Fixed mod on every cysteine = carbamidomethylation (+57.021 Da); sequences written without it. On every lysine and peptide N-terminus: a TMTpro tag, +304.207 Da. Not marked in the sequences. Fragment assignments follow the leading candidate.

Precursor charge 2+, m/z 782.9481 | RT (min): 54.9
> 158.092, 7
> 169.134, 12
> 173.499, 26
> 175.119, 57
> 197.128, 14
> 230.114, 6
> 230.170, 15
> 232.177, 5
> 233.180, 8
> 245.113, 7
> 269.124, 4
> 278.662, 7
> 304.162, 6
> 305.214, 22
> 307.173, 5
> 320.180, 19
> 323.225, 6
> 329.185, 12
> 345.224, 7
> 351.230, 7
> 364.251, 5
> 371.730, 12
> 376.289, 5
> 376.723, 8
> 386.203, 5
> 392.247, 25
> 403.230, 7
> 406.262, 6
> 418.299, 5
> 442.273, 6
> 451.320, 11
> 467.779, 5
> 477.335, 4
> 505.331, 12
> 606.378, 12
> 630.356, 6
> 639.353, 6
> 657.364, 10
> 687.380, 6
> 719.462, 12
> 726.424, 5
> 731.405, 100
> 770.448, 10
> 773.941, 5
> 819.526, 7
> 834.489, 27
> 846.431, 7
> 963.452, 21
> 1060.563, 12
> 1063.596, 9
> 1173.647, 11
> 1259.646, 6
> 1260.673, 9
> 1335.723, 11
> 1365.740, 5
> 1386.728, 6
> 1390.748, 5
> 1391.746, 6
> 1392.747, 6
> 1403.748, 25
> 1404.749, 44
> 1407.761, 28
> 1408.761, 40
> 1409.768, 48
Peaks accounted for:
175.119 → y1 +R
304.162 → y2 +E
403.230 → y3 +V
630.356 → y5 +QV
731.405 → y6 +T
846.431 → y7 +D
1060.563 → y9 +TL
1173.647 → y10 +L
392.247 → b1 +S
505.331 → b2 +L
606.378 → b3 +T
719.462 → b4 +L
834.489 → b5 +D
1063.596 → b7 +TQ
158.092 → y1-NH3
386.203 → y3-NH3
364.251 → a1
477.335 → a2
773.941 → p-H2O^2+
305.214 → intact tag
Candidate: SLTLDTQVVER [99%]
Molecular formula: C61[13C]7H118N16[15N]2O23; Monoisotopic mass: 1563.8793 Da; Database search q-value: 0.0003; Protein: Protein SERAC1 (Serac1, A0ABK0L0E4); Protein positions: 65-75; Order not fixed by the main ion series: none

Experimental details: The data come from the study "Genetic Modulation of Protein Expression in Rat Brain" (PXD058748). The sample analysed here came from Rattus norvegicus. Conditions of this sample: material: whole brain. Proteolysis: trypsin. Precursors were fragmented using HCD; instrument: Orbitrap Fusion.